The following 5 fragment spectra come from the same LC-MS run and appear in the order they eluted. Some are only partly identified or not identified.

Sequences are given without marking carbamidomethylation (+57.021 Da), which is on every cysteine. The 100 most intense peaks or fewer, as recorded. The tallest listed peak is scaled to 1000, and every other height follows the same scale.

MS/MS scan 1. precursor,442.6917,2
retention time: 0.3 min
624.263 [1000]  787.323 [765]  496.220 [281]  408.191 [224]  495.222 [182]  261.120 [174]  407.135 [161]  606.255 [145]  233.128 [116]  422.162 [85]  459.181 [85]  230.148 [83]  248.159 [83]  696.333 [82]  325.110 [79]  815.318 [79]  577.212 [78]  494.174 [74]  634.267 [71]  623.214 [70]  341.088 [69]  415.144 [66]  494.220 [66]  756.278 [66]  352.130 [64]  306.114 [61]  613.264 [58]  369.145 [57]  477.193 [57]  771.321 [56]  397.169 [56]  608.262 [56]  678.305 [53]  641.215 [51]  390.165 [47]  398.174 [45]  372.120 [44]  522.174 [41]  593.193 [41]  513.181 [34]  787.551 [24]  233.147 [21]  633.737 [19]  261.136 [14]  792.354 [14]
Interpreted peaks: y2 +TK 248.16 | y3 +C 408.19 | y4 +S 495.22 | y5 +E 624.26 | y6 +Y 787.32 | b2 +PY 261.12 | b3 +E 390.17 | b4 +S 477.19 | y2-H2O 230.15 | y5-H2O 606.26 | b4-H2O 459.18 | a2 233.13
Proposed sequence: PYESCTK
P(correct): 0.99
Lower-ranked matches: nothing close

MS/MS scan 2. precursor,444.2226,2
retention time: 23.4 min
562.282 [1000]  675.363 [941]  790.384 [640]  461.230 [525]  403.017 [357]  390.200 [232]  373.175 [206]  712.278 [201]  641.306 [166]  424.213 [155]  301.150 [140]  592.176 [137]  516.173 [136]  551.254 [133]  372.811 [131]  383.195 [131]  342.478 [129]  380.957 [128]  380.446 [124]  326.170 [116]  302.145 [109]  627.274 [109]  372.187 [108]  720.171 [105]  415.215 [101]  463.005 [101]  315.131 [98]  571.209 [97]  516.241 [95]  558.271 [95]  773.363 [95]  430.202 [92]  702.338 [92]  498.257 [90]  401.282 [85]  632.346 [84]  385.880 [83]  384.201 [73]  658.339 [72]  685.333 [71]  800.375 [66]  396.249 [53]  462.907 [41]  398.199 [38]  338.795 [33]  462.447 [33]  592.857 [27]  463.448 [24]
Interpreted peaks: y3 +QDK 390.20 | y4 +A 461.23 | y5 +T 562.28 | y6 +L 675.36 | y7 +D 790.38 | b3 +PDL 326.17 | b5 +TA 498.26 | y3-H2O 372.19 | y3-NH3 373.18 | y6-NH3 658.34 | y7-NH3 773.36 | internal TAQ 301.15 | internal AQD 315.13
Proposed sequence: PDLTAQDK
P(correct): 0.98
Lower-ranked matches: nothing close

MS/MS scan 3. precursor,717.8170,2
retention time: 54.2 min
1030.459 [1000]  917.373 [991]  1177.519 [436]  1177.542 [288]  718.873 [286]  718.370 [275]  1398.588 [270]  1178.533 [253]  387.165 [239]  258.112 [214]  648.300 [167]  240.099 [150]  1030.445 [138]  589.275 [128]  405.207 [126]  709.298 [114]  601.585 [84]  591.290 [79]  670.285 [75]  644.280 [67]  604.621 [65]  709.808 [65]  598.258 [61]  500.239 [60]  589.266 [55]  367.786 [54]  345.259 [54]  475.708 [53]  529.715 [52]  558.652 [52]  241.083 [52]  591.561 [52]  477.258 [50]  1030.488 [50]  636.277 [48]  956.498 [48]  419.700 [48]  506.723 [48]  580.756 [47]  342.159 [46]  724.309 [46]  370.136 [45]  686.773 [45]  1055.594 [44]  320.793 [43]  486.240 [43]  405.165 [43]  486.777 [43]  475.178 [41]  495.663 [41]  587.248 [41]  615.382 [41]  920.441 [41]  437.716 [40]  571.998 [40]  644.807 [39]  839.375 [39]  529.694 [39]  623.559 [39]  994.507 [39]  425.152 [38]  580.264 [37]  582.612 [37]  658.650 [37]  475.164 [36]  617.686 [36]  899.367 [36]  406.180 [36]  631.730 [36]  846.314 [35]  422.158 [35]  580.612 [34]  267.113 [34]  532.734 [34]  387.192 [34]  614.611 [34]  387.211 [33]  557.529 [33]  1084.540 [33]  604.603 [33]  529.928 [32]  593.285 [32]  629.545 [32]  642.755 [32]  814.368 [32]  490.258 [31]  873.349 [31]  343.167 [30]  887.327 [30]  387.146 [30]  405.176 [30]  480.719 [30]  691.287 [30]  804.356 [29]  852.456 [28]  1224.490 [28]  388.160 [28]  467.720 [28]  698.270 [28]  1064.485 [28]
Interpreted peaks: y3 +TER 405.21 | y4 +W 591.29 | y5 +G 648.30 | y8 +D[Dehydrated]GD 917.37 | y9 +L 1030.46 | y10 +F 1177.52 | y10++ 589.27 | b2 +EQ 258.11 | b3 +F 405.18 | b9 1030.45 | y3-H2O 387.19 | y8-H2O 899.37 | y9-H2O++ 506.72 | y10-H2O++ 580.26 | y10-NH3++ 580.76 | y11-H2O++ 644.28 | b2-H2O 240.10 | b2-NH3 241.08 | b3-H2O 387.17 | b5-NH3 598.26 | precursor-NH3++ 709.30 | y10 iso1 1178.53
Proposed sequence: EQFLD[Dehydrated]GDGWTER
P(correct): 0.50
Lower-ranked matches: EQFLDGD[Dehydrated]GWTER, 0.35
Localization is not certain.

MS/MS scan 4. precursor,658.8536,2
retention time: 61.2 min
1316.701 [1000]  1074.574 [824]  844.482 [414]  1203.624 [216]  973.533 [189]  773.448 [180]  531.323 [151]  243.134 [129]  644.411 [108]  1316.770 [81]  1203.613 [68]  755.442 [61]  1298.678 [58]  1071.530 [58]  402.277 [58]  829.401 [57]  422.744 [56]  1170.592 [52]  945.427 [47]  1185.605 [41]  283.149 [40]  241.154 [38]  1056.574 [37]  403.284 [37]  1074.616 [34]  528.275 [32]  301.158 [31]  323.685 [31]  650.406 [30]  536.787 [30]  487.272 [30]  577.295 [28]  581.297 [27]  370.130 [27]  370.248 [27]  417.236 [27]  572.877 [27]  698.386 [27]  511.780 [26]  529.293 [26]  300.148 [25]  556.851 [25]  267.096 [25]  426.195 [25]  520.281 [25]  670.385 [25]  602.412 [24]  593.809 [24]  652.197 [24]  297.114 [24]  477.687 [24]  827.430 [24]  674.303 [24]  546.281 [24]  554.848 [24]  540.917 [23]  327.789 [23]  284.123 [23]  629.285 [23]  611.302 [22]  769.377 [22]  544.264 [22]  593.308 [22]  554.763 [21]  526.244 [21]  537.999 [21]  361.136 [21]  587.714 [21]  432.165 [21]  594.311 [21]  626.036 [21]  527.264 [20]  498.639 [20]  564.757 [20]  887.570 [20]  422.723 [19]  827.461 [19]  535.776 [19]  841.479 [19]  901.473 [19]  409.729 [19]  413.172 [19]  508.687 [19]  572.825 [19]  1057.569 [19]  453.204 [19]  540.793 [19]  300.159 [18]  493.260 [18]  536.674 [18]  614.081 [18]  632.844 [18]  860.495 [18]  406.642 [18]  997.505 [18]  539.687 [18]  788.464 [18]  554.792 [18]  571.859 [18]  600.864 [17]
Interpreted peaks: y3 +RVK 402.28 | y4 +E 531.32 | y5 +L 644.41 | y6 +E 773.45 | y7 +A 844.48 | y7++ 422.74 | y8 +E 973.53 | y8++ 487.27 | y9 +T 1074.57 | y10 +E 1203.62 | b2 +IE 243.13 | b5 +TEA 544.26 | b9 1071.53 | b10 +V 1170.59 | y6-H2O 755.44 | y7-NH3 827.46 | y9-H2O 1056.57 | y10-H2O 1185.61 | y10-H2O++ 593.31 | y10-NH3++ 593.81 | b5-H2O 526.24 | b9-H2O++ 527.26 | b10-NH3++ 577.30 | precursor 1316.70 | internal ELER 528.28 | y10-NH3++ iso1 594.31 | y9-H2O iso1 1057.57
Proposed sequence: IETEAELERVK
P(correct): 0.99
Lower-ranked matches: nothing close

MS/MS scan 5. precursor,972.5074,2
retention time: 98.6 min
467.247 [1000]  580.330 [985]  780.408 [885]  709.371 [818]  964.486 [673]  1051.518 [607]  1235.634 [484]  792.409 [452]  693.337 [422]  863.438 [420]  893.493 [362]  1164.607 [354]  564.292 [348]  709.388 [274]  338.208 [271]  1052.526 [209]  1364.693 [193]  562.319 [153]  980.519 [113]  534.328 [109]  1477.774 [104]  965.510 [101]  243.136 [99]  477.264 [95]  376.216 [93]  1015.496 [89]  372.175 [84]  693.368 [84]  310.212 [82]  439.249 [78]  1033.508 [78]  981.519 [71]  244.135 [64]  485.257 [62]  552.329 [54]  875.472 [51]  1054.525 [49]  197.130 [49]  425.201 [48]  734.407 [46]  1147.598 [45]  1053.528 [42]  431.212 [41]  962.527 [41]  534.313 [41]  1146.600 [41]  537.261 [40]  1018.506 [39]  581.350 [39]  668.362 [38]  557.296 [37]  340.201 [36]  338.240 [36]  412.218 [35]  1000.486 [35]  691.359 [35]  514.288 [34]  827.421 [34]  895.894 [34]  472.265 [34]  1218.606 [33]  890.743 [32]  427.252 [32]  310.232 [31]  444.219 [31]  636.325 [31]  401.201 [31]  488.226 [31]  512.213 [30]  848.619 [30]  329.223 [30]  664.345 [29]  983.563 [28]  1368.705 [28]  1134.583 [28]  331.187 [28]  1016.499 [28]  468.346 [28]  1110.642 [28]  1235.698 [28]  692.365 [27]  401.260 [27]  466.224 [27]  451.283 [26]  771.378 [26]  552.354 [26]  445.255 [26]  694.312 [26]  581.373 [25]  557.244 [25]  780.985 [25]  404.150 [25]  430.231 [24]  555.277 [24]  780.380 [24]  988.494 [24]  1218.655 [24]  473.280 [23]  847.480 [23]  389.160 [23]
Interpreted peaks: y4 376.22 | y5 +T 477.26 | y6 +S 564.29 | y7 +E 693.34 | y8 +V 792.41 | y9 +A 863.44 | y10 +T 964.49 | y11 +S 1051.52 | y12 +L 1164.61 | y13 +A 1235.63 | y14 +E 1364.69 | y15 +L 1477.77 | b2 +EL 243.14 | b4 +LE[Dehydrated] 467.25 | b5 +L 580.33 | b6 +E 709.37 | b7 +A 780.41 | b8 +L 893.49 | b9 +S 980.52 | y11-H2O 1033.51 | y12-H2O 1146.60 | y13-NH3 1218.61 | b3-H2O 338.21 | b5-H2O 562.32 | b6-H2O 691.36 | b8-H2O 875.47 | b9-H2O 962.53 | b11-H2O 1134.58 | a4 439.25 | internal EALS 401.20 | internal E[Dehydrated]LEA 425.20 | internal LEAL 427.25 | b6-H2O iso1 692.37 | b9 iso1 981.52 | y11 iso1 1052.53 | y11 iso2 1053.53 | y11 iso3 1054.53 | y12-H2O iso1 1147.60
Proposed sequence: ELLE[Dehydrated]LEALSTAVESTGTAK
P(correct): 0.80
Lower-ranked matches: E[Dehydrated]LLELEALSTAVESTGTAK, 0.05
Localization is not certain.

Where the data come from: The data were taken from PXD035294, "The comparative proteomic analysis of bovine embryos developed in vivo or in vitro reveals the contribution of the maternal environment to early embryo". The material is from Bos taurus. Sample details: material: pool of 4 embryos; time: 8-12 cell stage. Enzyme used for proteolysis: trypsin. Instrument for these spectra: timsTOF.